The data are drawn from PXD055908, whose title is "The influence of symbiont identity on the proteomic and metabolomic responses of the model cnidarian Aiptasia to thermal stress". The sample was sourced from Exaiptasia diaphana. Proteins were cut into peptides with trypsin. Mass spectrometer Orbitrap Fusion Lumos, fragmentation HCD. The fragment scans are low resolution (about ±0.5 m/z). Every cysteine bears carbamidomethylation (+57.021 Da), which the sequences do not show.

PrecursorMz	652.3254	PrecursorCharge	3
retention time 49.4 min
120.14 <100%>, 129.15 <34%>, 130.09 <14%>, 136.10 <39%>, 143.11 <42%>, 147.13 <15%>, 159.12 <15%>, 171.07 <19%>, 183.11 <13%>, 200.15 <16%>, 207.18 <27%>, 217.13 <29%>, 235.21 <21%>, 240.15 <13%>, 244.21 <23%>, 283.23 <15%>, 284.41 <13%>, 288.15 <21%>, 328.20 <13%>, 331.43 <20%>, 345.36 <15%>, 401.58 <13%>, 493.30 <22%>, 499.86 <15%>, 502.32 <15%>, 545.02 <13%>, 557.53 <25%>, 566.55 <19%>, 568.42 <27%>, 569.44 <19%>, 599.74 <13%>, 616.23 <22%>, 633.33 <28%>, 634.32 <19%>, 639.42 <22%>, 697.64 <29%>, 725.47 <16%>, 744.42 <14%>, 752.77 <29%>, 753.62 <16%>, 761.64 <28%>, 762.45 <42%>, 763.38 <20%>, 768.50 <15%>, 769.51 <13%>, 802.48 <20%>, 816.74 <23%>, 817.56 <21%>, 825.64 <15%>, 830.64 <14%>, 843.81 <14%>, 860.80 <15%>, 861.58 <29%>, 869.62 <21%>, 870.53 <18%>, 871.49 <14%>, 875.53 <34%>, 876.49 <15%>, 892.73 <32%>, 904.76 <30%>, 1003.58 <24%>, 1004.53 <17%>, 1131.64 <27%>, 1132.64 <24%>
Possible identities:
1) FSAQQYVQQLESERGGK	secure
Modifications: none; Formula: C84H131N25O29; Mass error: -0.0 ppm; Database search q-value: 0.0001; Neutral mass: 1953.954 Da
Marked peaks: 147.13 [y1]; 633.33 [y6]; 762.45 [y7]; 875.53 [y8]; 1003.58 [y9]; 502.32 [y9^2]; 1131.64 [y10]; 566.55 [y10^2]; 697.64 [y12^2]; 761.64 [y13^2]; 825.64 [y14^2]; 235.21 [b2]; 725.47 [b6]; 129.15 [y1-H2O]; 244.21 [y3-NH3]; 744.42 [y7-H2O]; 217.13 [b2-H2O]; 288.15 [b3-H2O]; 207.18 [a2]; 120.14 [immonium F]; 136.10 [immonium Y]; 763.38 [y7 isotope]; 1004.53 [y9 isotope]; 1132.64 [y10 isotope]